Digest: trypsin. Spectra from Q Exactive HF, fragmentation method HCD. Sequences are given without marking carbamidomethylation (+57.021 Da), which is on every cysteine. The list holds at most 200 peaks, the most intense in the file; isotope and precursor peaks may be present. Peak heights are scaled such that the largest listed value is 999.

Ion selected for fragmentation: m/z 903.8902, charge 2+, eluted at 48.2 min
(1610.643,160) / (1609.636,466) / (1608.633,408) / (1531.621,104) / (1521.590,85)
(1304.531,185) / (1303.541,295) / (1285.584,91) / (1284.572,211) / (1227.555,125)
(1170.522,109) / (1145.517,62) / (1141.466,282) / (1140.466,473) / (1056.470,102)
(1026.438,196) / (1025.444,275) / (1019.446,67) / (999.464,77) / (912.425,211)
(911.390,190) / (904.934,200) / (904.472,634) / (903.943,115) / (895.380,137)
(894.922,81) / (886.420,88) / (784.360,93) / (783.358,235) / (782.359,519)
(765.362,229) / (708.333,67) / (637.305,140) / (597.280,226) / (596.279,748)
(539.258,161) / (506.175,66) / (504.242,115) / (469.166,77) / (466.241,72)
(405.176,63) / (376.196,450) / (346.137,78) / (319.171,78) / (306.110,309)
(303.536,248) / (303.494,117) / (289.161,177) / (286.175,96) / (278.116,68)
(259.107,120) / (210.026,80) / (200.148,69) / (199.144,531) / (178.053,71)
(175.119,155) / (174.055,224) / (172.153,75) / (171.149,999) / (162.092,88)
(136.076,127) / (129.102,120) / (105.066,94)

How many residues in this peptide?
A total of 14 residues.

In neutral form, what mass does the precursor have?
That works out to 1805.766 Da: (m/z − 1.00728) × 2.

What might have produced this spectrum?
VVSW[Dioxidation]YDNEWGYSNR [0.90]

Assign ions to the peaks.
171.149 = a2; 596.279 = y5; 199.144 = b2; 782.359 = y6; 1140.466 = y9; 1609.636 = y12 iso1; 376.196 = y3; 1608.633 = y12; 306.110 = int SW[Dioxidation]; 1303.541 = y10; 1141.466 = y9 iso1; 1025.444 = y8; 783.358 = y6 iso1; 597.280 = y5 iso1; 911.390 = y7; 289.161 = y2; 539.258 = y4; 1610.643 = y12 iso2; 175.119 = y1; 895.380 = parent-NH3^2; 136.076 = imm. Y; 504.242 = b4; 286.175 = b3; 784.360 = y6 iso2; 1521.590 = y11; 172.153 = a2 iso1; 200.148 = b2 iso1; 278.116 = int SW[Dioxidation]-CO; 405.176 = int VSW[Dioxidation]

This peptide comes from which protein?
Glyceraldehyde-3-phosphate dehydrogenase (gap, A0ABT6TRD7, Cohnella hashimotonis), residues 309 to 322.

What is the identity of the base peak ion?
Ion a2 is the peak at m/z 171.149: the first 2 residues (VV), charge 1+, minus CO.

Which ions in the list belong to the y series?
y1, y2, y3, y4, y5, y6, y7, y8, y9, y10, y11 and y12.

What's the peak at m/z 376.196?
For m/z 376.196, the assignment is y3: the last 3 residues (SNR), charge 1+.